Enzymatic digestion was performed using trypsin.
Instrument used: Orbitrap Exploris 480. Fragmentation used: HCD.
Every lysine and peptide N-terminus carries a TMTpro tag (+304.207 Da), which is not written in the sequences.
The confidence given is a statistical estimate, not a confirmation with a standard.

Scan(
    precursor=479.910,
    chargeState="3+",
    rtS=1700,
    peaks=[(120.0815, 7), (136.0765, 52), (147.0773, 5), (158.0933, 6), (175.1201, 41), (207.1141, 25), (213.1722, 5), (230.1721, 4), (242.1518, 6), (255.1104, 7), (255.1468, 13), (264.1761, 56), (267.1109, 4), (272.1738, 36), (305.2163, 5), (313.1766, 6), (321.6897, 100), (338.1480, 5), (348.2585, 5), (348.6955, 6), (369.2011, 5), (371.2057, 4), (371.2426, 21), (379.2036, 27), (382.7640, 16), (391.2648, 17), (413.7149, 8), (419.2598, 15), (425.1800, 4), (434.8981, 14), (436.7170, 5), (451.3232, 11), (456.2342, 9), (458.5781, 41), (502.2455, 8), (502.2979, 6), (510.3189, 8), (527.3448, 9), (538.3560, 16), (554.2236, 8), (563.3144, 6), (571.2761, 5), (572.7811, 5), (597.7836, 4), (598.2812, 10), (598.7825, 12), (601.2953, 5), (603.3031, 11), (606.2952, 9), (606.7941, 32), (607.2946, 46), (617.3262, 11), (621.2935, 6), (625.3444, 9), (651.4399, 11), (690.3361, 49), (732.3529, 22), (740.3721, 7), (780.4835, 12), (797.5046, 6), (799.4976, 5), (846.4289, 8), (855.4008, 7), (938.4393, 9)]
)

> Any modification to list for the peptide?
Yes, the peptide carries oxidation on M2.

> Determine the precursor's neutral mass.
1436.708 Da, where the mass equals 3 times (m/z − 1.00728).

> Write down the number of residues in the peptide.
Number of residues: 9.

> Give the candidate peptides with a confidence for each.
NM[Oxidation]DDDRVPR [99%]

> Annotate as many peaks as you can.
321.6897 [y(5)^2], 264.1761 [y(4)^2], 458.5781 [parent-64^3], 175.1201 [y(1)], 272.1738 [y(2)], 379.2036 [y(6)^2], 732.3529 [b(4)-64], 371.2426 [y(3)], 391.2648 [a(1)], 419.2598 [b(1)], 255.1468 [y(2)-17], 617.3262 [b(3)-64], 527.3448 [y(4)], 625.3444 [y(5)-17], 510.3189 [y(4)-17], 740.3721 [y(6)-17], 855.4008 [y(7)-17], 502.2979 [b(2)-64], 313.1766 [y(5)-17^2], 158.0933 [y(1)-17], 305.2163 [cleaved tag], 436.7170 [y(7)^2], 371.2057 [internal DRV]

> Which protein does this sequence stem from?
Eukaryotic translation initiation factor 3 subunit A (Eif3a, P23116), residues 1112 to 1120.

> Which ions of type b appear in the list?
b1.

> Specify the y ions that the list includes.
y1, y2, y3, y4, y5, y6 and y7.

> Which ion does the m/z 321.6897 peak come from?
The ion y(5)^2 gives the peak at m/z 321.6897; it corresponds to the last 5 residues (DRVPR), charge 2+.